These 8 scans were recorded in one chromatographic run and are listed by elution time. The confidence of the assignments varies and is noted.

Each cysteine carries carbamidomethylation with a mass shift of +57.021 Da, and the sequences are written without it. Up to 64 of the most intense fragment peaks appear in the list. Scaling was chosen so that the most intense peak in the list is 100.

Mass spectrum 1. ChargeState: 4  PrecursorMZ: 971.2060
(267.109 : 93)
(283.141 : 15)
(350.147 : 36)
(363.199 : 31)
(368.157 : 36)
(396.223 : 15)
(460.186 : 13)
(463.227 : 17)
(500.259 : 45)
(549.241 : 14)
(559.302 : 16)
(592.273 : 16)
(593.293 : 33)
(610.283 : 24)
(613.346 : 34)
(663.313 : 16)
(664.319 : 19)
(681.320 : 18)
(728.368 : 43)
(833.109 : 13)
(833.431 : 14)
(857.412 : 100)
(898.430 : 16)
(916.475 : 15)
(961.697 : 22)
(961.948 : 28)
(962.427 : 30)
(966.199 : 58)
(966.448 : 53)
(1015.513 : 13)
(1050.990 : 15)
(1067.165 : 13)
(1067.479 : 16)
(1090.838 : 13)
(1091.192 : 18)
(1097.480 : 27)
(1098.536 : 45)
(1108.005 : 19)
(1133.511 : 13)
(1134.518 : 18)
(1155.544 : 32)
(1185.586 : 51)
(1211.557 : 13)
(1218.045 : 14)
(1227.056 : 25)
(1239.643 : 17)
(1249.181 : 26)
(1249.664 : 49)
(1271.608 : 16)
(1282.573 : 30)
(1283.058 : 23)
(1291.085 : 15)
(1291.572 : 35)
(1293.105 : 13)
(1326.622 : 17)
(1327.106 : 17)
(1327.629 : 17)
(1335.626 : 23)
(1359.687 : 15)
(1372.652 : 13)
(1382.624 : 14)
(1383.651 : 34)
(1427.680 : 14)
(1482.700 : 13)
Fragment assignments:
mz,ion
267.109,b2
350.147,b3-H2O
363.199,y3
368.157,b3
463.227,b4-H2O
500.259,y4
549.241,b10^2+
592.273,b5-H2O
593.293,y10^2+
610.283,b5
613.346,y5
663.313,b6-H2O
664.319,b6-H2O M+1
681.320,b6
728.368,y6
857.412,y7
966.199,precursor-H2O^4+
966.448,precursor-NH3^4+
1067.165,y28^3+
1067.479,b19-H2O^2+
1090.838,y29^3+
1097.480,b10
1108.005,y19^2+
1155.544,y20-H2O^2+
1185.586,y10
1218.045,b22-H2O^2+
1227.056,b22^2+
1271.608,y22^2+
1282.573,b23-H2O^2+
1283.058,b23-NH3^2+
1291.572,b23^2+
1326.622,y23-H2O^2+
1327.106,y23-NH3^2+
1335.626,y23^2+
1382.624,b25-H2O^2+
1383.651,y24-NH3^2+
1427.680,y25^2+
Call: EHTLEASEEAIQDVLN(deam)HSFDGEELSQIEDLHTSR selected as M+2, probability 0.65; or EHTLEASEEAIQDVLNHSFDGEELSQIEDLHTSR selected as M+3, probability 0.20; or other, probability 0.15
The extra dalton could be deamidation or an isotope peak.
Species: Psylliodes chrysocephalus

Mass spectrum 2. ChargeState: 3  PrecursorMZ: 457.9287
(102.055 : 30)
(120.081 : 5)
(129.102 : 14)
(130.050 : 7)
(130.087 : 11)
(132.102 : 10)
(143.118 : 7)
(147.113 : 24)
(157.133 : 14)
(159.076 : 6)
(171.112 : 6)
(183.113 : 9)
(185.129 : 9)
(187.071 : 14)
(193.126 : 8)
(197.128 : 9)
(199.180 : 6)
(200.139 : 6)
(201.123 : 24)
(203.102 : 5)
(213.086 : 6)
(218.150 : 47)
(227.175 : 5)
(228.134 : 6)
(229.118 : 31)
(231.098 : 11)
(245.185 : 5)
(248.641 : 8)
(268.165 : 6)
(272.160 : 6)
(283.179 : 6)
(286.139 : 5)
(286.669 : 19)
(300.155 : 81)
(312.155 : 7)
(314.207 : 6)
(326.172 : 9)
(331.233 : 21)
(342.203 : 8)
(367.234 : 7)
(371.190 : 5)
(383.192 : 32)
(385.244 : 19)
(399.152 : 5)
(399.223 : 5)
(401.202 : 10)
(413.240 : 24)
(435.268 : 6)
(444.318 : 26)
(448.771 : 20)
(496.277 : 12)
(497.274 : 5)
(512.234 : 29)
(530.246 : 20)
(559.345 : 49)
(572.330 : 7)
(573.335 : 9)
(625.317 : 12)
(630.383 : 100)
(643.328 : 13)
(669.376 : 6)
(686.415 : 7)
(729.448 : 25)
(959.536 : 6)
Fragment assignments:
mz,ion
102.055,a1
129.102,y1-H2O
130.087,y1-NH3
147.113,y1
201.123,a2
229.118,b2
630.383,y5
729.448,y6
Call: EVERQVNLQKK selected as M+1, probability 0.35; or EVIQLRNSREK, probability 0.05; or other, probability 0.60
The evidence is split between these peptides.

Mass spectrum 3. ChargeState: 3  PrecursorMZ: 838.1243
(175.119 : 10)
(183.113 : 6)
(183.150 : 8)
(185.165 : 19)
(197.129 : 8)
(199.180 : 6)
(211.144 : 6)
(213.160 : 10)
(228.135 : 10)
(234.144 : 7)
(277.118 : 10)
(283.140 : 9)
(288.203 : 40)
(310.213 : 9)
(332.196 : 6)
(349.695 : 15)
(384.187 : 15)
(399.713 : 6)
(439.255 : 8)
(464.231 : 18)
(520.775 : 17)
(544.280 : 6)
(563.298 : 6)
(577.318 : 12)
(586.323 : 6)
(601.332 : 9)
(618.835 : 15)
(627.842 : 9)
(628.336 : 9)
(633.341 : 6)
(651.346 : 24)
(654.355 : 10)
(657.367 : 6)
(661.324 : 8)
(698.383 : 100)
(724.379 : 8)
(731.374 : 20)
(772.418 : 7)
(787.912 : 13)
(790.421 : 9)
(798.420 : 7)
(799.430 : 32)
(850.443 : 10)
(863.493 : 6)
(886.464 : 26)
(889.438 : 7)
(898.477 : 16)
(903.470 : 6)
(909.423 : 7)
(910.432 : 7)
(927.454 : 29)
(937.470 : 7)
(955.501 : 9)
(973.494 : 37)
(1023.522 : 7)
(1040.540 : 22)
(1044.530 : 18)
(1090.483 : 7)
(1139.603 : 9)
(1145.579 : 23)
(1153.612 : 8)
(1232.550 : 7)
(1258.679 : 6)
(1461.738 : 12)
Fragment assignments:
mz,ion
175.119,y1
185.165,a2
197.129,int. VP
213.160,b2
277.118,int. FE
283.140,int. PAN
288.203,y2
310.213,b3
349.695,y6^2+
384.187,int. PANT
544.280,int. PAVFE
601.332,y5
698.383,y6
799.430,y7
863.493,b9
886.464,y8
973.494,y9
1044.530,y10
1139.603,b11
1145.579,y11
Call: LVPANTPAVFEIITASSTPPTDLR selected as M+2, probability 0.99
Modified residues: none; Bonds covered: 13 of 23; Species: Psylliodes chrysocephalus

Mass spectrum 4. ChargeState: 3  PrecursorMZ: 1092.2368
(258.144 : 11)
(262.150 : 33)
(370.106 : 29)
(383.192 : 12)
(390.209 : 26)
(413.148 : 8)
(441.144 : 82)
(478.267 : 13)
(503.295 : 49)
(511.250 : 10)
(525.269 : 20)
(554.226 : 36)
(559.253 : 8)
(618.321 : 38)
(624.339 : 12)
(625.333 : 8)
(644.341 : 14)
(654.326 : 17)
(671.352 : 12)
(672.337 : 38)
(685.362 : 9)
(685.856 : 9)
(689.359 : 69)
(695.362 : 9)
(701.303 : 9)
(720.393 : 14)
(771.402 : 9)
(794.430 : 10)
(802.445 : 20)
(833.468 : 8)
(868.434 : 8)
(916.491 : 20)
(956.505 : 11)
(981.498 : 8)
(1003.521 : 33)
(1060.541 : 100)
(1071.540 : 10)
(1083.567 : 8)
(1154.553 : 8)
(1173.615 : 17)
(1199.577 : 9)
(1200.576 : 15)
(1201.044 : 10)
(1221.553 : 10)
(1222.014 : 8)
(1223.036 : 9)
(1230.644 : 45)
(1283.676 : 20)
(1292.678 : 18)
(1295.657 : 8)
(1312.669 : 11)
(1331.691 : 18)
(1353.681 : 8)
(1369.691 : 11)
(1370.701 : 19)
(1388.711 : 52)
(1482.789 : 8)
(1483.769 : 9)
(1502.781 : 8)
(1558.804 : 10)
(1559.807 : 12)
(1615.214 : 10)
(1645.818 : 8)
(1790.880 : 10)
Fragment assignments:
mz,ion
258.144,b3
262.150,y2
383.192,int. PGLD
390.209,y3
503.295,y4
511.250,int. PGLDQ
525.269,b6-NH3
618.321,y5
671.352,b7-H2O
672.337,b7-NH3
685.856,y14-H2O^2+
689.359,b7
771.402,y16-NH3^2+
802.445,y7
916.491,y8
956.505,b10
1003.521,y9
1060.541,y10
1071.540,b11
1173.615,y11
1230.644,y12
1283.676,y27-NH3^2+
1295.657,b13-NH3
1312.669,b13
1331.691,y13
1369.691,b14
1370.701,y14-H2O
1388.711,y14
1482.789,b15
1483.769,y15-H2O
1558.804,y16
1559.807,y16 M+1
1645.818,y17
Call: LGSLGNFPGLDQLGLGSSGLGTGLGSNLADLQSR selected as M+3, probability 0.80; or LGSLGNFPGLDQ(deam)LGLGSSGLGTGLGSNLADLQSR selected as M+2, probability 0.15
The extra dalton could be deamidation or an isotope peak.
Species: Psylliodes chrysocephalus

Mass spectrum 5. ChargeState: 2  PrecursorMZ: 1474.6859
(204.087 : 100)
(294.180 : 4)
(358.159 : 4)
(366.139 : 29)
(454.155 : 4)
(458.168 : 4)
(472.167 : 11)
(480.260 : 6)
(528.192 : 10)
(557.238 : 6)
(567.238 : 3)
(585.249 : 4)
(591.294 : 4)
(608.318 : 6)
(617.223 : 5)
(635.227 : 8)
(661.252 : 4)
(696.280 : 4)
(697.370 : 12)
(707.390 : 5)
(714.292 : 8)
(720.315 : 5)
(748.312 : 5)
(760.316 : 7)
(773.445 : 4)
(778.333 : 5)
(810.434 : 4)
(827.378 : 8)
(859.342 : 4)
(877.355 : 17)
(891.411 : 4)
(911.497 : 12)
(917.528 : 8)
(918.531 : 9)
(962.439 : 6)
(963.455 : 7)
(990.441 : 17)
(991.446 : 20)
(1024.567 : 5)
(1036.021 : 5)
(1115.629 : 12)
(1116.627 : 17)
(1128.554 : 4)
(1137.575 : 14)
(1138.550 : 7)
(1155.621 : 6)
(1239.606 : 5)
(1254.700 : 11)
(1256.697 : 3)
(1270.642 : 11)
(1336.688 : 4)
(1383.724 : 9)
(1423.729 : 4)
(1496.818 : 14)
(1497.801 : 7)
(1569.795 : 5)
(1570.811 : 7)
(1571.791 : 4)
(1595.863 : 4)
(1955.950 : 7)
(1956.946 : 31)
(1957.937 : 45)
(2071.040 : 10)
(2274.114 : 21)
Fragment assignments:
mz,ion
294.180,y2
480.260,y3
591.294,y4-NH3
608.318,y4
617.223,b6-H2O
635.227,b6
707.390,y5
720.315,a7
748.312,b7
859.342,b8-H2O
877.355,b8
917.528,y7
918.531,y7 M+1
962.439,a9
990.441,b9
991.446,b9 M+1
1115.629,y9
1116.627,y9 M+1
1569.795,y13
1570.811,y13 M+1
1955.950,y16
1956.946,y16 M+1
1957.937,y16 M+2
Call: YPDGSDIEIPCEFSGYPTPIVQWFK selected as M+3, probability 0.90
Modified residues: only the fixed ones; Bonds covered: 11 of 24; Species: Psylliodes chrysocephalus

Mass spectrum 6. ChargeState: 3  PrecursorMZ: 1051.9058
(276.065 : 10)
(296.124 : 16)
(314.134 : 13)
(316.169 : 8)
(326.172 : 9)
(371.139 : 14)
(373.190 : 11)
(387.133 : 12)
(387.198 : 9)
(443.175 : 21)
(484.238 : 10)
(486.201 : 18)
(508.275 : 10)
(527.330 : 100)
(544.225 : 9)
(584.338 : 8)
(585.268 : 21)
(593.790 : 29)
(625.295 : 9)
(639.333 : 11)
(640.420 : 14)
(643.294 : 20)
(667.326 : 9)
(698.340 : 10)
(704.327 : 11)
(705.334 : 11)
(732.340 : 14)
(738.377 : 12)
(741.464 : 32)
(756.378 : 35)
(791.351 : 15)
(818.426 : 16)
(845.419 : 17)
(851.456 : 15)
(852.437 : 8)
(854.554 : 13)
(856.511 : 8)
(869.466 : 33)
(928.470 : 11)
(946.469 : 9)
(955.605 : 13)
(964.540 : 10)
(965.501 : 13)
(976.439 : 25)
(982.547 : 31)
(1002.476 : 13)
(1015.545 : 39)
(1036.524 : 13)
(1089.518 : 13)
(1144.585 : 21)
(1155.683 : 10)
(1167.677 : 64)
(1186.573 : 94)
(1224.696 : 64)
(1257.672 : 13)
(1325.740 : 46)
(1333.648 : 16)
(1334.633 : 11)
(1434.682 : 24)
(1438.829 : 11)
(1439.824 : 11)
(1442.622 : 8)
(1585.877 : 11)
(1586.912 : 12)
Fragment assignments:
mz,ion
296.124,int. PSE-H2O
314.134,int. PSE
387.133,int. PEC
443.175,int. PSEE
486.201,int. PECV
527.330,y5
544.225,int. PSEET
584.338,y11^2+
585.268,int. PECVV
640.420,y6
643.294,int. PSEETV
732.340,int. PECVVF
741.464,y7
851.456,b8-H2O
854.554,y8
869.466,b8
955.605,y9
964.540,b9-H2O
982.547,b9
1167.677,y11
1224.696,y12
1325.740,y13
1438.829,y14
1439.824,y14 M+1
1585.877,y15
Call: LLPSEETVLPECVVFLTGPDTLTIPIAAR selected as M+2, probability 0.90
Modified residues: only the fixed ones; Bonds covered: 12 of 28; Species: Psylliodes chrysocephalus

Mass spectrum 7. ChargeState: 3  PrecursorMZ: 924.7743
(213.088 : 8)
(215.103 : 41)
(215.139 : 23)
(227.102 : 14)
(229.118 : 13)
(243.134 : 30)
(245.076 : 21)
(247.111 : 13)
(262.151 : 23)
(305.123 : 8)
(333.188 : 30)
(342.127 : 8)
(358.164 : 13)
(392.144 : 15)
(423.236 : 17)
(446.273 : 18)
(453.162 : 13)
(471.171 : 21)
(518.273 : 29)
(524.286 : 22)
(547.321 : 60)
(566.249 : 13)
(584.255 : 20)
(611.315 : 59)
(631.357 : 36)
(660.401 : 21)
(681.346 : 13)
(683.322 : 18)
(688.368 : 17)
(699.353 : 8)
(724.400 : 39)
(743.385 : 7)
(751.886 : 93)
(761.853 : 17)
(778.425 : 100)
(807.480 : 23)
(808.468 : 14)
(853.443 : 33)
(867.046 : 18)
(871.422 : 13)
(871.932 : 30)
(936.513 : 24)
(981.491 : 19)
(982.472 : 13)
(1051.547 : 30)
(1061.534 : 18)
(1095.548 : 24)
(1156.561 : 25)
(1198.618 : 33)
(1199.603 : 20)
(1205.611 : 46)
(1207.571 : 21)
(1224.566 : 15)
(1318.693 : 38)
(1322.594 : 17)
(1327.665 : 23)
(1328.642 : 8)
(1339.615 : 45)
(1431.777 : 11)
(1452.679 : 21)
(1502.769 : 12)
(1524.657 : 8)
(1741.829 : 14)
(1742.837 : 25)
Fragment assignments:
mz,ion
215.139,a2
243.134,b2
262.151,y2
333.188,y3
358.164,int. IDE
392.144,int. EFD
446.273,y4
547.321,y5
660.401,y6
681.346,b6-H2O
699.353,b6
807.480,y7
936.513,y8
1051.547,y9
1198.618,y10
1327.665,y11
Call: EIIDEVDADGSGELEFDEFITLASR selected as M+2, probability 0.99
Modified residues: none; Bonds covered: 12 of 24; Species: Psylliodes chrysocephalus

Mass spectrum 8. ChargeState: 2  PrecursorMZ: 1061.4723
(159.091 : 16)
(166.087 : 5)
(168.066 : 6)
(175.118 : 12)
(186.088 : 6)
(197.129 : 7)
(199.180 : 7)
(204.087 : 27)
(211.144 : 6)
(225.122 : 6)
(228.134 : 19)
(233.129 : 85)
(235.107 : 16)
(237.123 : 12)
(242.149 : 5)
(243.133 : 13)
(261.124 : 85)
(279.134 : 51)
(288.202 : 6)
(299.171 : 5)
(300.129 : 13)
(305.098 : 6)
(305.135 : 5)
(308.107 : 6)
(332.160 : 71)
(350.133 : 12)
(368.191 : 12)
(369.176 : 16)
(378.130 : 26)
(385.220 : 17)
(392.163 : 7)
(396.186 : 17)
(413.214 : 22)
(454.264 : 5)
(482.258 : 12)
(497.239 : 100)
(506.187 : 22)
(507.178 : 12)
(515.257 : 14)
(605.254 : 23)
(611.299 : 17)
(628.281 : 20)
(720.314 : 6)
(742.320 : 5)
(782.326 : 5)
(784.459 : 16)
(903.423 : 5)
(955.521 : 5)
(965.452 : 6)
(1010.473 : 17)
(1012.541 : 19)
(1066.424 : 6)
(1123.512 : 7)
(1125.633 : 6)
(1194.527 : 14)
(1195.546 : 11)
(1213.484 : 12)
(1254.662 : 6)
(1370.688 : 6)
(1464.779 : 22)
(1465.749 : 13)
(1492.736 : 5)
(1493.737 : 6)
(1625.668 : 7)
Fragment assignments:
mz,ion
159.091,imm(W)
166.087,y1
186.088,b3
237.123,y2
299.171,int. ANI
300.129,b4
332.160,int. PYA
385.220,a5
392.163,int. MPY
396.186,b5-NH3
413.214,b5
497.239,y4
628.281,y5
720.314,b7
742.320,y6
1123.512,b10
1194.527,b11
Call: GGANIFCFQQAWNMPYAF, probability 0.99
Modified residues: only the fixed ones; Mass error: +3.0 ppm; Bonds covered: 11 of 17; Species: Psylliodes chrysocephalus

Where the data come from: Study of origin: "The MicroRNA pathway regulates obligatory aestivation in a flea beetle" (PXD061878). The material is from Psylliodes chrysocephalus. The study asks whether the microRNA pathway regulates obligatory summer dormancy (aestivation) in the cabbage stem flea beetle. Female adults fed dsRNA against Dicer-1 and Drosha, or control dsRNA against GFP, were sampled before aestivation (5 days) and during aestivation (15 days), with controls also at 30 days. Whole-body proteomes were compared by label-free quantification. Experimental condition: material: whole body, adult females (pool of 4). For digestion, trypsin was used. Precursors were fragmented using HCD; instrument: Q Exactive.